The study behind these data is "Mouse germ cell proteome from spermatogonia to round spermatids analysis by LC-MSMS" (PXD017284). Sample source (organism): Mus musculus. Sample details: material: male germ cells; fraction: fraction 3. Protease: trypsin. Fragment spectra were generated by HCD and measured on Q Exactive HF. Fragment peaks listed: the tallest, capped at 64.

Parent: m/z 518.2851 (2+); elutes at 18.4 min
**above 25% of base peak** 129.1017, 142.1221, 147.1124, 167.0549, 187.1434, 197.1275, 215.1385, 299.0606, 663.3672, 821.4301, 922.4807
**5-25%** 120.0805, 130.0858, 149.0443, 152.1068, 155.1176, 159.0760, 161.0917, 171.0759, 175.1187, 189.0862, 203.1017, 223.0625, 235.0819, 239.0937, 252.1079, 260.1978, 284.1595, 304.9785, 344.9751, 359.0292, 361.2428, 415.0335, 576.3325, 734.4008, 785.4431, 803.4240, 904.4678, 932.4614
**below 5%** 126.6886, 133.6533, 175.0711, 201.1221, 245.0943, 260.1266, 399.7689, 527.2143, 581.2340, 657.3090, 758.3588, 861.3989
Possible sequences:
1) ITSASSQTLK (0.99)
Mods: none
Formula: C43H78N12O17
Calculated mass: 1034.5608 Da
Mass error: -5.0 ppm
Explained intensity: 58%
Bond coverage: 8 of 9
From protein: Mitochondrial tRNA methylthiotransferase CDK5RAP1 (Cdk5rap1, Q8BTW8)
Position in protein: 561-570
Neutral mass: 1034.556 Da
Identified fragments:
m/z 129.1017: y1-18
m/z 130.0858: y1-17
m/z 147.1124: y1
m/z 159.0760: int SA
m/z 161.0917: int TS-28
m/z 171.0759: int TS-18
m/z 175.0711: int SS
m/z 187.1434: a2
m/z 189.0862: int TS
m/z 197.1275: b2-18
m/z 215.1385: b2
m/z 260.1978: y2
m/z 284.1595: b3-18
m/z 361.2428: y3
m/z 576.3325: y5
m/z 663.3672: y6
m/z 734.4008: y7
m/z 758.3588: b8-18
m/z 803.4240: y8-18
m/z 821.4301: y8
m/z 904.4678: y9-18
m/z 922.4807: y9